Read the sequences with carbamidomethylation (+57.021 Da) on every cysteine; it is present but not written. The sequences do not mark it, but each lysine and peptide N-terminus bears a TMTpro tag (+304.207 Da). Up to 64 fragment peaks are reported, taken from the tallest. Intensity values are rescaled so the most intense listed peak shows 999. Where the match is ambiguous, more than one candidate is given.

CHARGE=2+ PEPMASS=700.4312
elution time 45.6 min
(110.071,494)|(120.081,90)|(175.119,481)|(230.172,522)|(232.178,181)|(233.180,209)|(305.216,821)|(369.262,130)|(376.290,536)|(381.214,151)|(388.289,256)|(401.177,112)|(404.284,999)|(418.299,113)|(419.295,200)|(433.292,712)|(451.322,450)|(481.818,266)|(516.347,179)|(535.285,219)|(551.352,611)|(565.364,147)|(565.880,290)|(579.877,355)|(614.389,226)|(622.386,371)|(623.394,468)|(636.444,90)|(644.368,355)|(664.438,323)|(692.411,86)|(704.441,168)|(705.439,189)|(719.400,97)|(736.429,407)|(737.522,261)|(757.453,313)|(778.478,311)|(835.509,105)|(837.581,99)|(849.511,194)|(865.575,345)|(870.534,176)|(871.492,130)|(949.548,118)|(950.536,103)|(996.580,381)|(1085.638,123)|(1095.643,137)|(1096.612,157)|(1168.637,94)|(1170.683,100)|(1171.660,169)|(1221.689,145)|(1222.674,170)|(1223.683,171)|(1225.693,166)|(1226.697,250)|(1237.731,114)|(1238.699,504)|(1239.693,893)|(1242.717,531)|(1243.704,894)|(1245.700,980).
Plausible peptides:
- VFLNGNK [99%]
PTMs: only the fixed ones
Molecular formula: C52[13C]14H108N12[15N]4O16
Theoretical neutral mass: 1398.8480 Da
Error: -0.1 ppm
Intensity explained: 31%
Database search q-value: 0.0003
Protein's organism: Homo sapiens
Order taken from the database: none
Peaks accounted for:
m/z 451.32: y1
m/z 565.36: y2
m/z 622.39: y3
m/z 736.43: y4
m/z 849.51: y5
m/z 996.58: y6
m/z 404.28: b1
m/z 551.35: b2
m/z 664.44: b3
m/z 778.48: b4
m/z 835.51: b5
m/z 949.55: b6
m/z 719.40: y4-NH3
m/z 376.29: a1
m/z 636.44: a3
m/z 120.08: imm(F)
m/z 305.22: cleaved tag

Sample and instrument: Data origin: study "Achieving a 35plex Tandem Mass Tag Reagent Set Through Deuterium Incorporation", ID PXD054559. Sampled organism(s): Homo sapiens. The sample: material: cells. Cleaved with trypsin. Precursors were fragmented using HCD.